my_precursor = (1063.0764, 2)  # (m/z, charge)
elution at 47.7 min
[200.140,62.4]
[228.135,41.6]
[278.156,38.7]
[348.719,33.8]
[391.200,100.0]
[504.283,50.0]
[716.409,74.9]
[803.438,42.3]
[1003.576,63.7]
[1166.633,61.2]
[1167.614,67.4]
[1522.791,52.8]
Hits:
  NLYLVDQIYSLSPILDMK - 90%
PTMs: none; Elemental formula: C98H157N21O29S; Calculated monoisotopic mass: 2124.1177 Da; Mass error: +9.7 ppm; Explained intensity: 76%; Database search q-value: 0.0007; Precursor neutral mass: 2124.138 Da; Order taken from the database: N1-L2, D6-I8, Y9-L11, P13-D16, M17-K18
Explained peaks:
[200.140,62.4] a2
[228.135,41.6] b2
[278.156,38.7] y2
[348.719,33.8] unassigned
[391.200,100.0] b3
[504.283,50.0] b4
[716.409,74.9] y6
[803.438,42.3] y7
[1003.576,63.7] unassigned
[1166.633,61.2] y10
[1167.614,67.4] unassigned
[1522.791,52.8] y13

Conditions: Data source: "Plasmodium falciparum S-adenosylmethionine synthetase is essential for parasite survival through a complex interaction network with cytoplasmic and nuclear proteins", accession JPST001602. Sample conditions: organism: Plasmodium falciparum; strain: NF54; extract: streptavidin pull-down of biotinylated proteins; method: nanoLC-MS/MS Orbitrap Exploris 480 DDA positive mode. The proteins had been digested by trypsin. For these spectra the fragmentation method was HCD.